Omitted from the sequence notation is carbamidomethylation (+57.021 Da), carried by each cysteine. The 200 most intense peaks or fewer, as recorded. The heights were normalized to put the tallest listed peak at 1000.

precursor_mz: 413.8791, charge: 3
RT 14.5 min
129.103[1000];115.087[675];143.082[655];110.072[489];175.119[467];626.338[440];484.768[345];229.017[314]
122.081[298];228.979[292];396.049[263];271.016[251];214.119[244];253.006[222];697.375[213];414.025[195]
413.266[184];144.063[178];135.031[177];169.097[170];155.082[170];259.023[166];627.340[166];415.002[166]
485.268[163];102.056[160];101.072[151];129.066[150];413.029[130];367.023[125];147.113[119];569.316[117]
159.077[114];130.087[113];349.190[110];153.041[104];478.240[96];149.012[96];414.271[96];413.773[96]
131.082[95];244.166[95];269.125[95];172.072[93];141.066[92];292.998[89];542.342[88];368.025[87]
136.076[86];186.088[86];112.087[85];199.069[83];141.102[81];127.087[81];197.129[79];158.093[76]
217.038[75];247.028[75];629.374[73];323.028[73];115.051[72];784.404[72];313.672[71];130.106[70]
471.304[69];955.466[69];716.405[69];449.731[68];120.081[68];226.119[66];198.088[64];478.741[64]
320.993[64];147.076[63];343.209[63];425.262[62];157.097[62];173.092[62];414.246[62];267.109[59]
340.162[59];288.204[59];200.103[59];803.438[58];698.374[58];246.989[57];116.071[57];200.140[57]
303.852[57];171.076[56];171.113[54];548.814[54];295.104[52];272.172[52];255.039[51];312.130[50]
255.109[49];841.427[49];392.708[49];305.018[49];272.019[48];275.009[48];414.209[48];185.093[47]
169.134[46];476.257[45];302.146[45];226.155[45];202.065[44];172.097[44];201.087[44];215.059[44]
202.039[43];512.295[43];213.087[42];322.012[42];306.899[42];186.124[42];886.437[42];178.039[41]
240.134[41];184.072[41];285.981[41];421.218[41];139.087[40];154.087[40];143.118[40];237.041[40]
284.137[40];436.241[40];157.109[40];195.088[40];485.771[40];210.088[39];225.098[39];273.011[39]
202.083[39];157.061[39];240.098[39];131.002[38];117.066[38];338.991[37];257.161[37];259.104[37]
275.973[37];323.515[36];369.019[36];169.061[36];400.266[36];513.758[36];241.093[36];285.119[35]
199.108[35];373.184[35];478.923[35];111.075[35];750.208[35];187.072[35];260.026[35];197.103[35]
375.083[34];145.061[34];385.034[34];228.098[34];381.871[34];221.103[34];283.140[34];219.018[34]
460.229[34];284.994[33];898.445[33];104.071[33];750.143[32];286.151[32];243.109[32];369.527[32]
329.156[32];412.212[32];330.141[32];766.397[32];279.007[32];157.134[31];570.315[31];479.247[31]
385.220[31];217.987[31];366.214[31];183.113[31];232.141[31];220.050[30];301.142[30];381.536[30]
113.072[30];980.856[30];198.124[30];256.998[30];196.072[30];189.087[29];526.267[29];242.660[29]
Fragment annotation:
115.087  a2
143.082  b2
110.072  imm. H
175.119  y1
626.338  y6
214.119  b3
697.375  y7
627.340  y6 M+1
569.316  y5
349.190  y7^2
478.240  y11^2
172.072  internal-GGG
186.088  internal-AGG
112.087  imm. R-17
158.093  y1-17
784.404  y8
313.672  y6^2
955.466  y11
449.731  y10^2
478.741  y11^2 M+1
425.262  y3
288.204  y2
200.103  internal-AAG
698.374  y7 M+1
841.427  y9
392.708  y8^2
512.295  y4
186.124  a3
184.072  internal-GGS-18
421.218  y9^2
157.109  y1-18
202.083  internal-GGS
259.104  internal-GGGS
513.758  y12^2
111.075  imm. H M+1
898.445  y10
243.109  internal-AGGG
412.212  y9-18^2
766.397  y8-18
570.315  y5 M+1
479.247  y11^2 M+2
Putative IDs:
1. AAAAGGGSAGGSHLR [99%]
Modifications: none; Bond coverage: 13 of 14; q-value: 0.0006; Precursor neutral mass: 1238.615 Da; Order taken from the database: none

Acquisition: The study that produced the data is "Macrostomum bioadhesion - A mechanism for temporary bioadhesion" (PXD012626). Material from Macrostomum lignano was analysed. The study identifies the proteins behind temporary adhesion in the flatworm Macrostomum lignano. Adhesive footprints from intact and tail-amputated worms, deglycosylated tail tissue, and lectin PNA pull-downs with blocked-lectin controls were analysed by LC-MS/MS after digestion with different proteases. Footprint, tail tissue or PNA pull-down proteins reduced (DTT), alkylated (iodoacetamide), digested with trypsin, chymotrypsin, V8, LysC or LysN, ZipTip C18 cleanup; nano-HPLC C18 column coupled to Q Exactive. Recorded for this sample: strain: DV1. The sample was digested using trypsin. Fragment spectra were generated by HCD and measured on Q Exactive.